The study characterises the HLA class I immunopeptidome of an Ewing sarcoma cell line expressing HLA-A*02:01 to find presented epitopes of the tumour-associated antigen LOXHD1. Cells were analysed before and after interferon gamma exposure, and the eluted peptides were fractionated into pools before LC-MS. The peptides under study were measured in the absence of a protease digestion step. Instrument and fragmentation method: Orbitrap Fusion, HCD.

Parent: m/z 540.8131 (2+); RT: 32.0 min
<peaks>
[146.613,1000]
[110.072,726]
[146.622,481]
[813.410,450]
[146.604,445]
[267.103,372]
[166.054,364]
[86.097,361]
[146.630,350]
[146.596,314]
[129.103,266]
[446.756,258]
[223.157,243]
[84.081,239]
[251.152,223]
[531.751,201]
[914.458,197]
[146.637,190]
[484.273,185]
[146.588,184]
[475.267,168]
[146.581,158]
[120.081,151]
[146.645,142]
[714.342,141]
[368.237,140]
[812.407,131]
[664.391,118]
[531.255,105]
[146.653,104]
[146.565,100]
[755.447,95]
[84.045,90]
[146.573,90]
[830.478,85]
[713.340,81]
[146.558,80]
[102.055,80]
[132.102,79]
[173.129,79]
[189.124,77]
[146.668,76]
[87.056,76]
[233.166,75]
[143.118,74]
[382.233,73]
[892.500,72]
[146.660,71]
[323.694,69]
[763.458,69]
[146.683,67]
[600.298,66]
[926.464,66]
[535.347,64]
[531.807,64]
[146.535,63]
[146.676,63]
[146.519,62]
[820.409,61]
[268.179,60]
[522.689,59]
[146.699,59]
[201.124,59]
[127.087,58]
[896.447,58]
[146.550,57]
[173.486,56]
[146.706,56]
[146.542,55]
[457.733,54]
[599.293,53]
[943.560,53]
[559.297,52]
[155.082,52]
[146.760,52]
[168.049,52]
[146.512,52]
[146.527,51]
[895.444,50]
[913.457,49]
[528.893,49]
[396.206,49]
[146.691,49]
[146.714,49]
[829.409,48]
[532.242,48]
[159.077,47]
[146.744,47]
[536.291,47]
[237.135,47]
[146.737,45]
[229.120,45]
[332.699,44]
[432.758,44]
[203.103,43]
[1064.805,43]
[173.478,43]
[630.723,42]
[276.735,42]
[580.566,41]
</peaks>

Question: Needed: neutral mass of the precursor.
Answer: 1079.612 Da, from (m/z − 1.00728) × 2.

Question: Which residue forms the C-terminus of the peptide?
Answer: L/I (leucine or isoleucine).

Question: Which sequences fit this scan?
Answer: HLRKEVEGL
Estimated probability: 99%

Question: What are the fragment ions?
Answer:
132.102  y1 +L
189.124  y2 +G
830.478  y7
943.560  y8 +L
251.152  b2 +HL
535.347  b4 +RK
268.179  b4^2+
664.391  b5 +E
332.699  b5^2+
763.458  b6 +V
382.233  b6^2+
892.500  b7 +E
446.756  b7^2+
475.267  b8^2+ +G
323.694  b5-H2O^2+
223.157  a2
531.807  prec-H2O^2+
84.045  Imm-E-H2O
84.081  Imm-K-NH3
86.097  Imm-L/I
102.055  Imm-E
110.072  Imm-H

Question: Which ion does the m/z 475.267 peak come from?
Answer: What appears at m/z 475.267 is b8^2+, namely the first 8 residues (HLRKEVEG), charge 2+.

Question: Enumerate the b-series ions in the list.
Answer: b2, b4, b5, b6, b7 and b8.

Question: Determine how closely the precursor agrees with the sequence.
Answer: Taking 540.8116 as the calculated m/z, the error equals +2.7 ppm.